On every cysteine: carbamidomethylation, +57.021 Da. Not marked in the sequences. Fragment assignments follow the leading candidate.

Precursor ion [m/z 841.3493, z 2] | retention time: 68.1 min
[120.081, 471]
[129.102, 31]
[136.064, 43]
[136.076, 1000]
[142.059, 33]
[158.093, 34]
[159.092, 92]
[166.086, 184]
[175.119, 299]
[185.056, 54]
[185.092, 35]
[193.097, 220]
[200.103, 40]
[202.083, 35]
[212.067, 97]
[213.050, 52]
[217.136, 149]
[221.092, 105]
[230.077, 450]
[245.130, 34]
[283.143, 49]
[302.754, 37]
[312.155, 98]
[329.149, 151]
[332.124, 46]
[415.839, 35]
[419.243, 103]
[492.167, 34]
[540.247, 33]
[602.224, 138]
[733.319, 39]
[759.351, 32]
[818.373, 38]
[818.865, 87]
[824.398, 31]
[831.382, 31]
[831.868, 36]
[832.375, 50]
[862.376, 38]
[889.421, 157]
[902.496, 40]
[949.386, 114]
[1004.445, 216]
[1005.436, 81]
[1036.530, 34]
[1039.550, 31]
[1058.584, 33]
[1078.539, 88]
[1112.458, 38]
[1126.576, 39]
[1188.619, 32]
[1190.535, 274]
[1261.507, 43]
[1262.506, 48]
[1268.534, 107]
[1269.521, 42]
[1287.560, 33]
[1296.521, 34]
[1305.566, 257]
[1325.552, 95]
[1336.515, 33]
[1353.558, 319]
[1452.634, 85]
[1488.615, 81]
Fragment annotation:
136.076 → Imm-Y
120.081 → Imm-F
230.077 → b2
1353.558 → b11
1190.535 → y9
1305.566 → y10
193.097 → internal-YG-28
1004.445 → y8
166.086 → y1
889.421 → y7
329.149 → y2
949.386 → b7
1268.534 → a10
221.092 → internal-YG
212.067 → b2-18
1325.552 → a11
159.092 → Imm-W
1452.634 → y11
213.050 → b2-17
733.319 → y6
185.092 → internal-PS
202.083 → a2
1296.521 → b10
492.167 → b4
1287.560 → y10-18
1336.515 → b11-17
Putative peptide: DNFDWDRPSYGYF
Assignment confidence: very strong, 99%
Mass error: -0.3 ppm | Intensity explained: 68% | Bonds covered: 9 of 12 | Observed mass: 1680.684 Da | Termini: one end was not made by the enzyme

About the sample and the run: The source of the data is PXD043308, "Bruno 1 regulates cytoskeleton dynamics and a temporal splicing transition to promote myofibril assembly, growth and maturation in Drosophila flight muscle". This sample is of Drosophila melanogaster origin. Sample details: material: flight muscle. Enzymatic digestion was performed using trypsin. The instrument was Q Exactive HF, and the fragmentation method was HCD.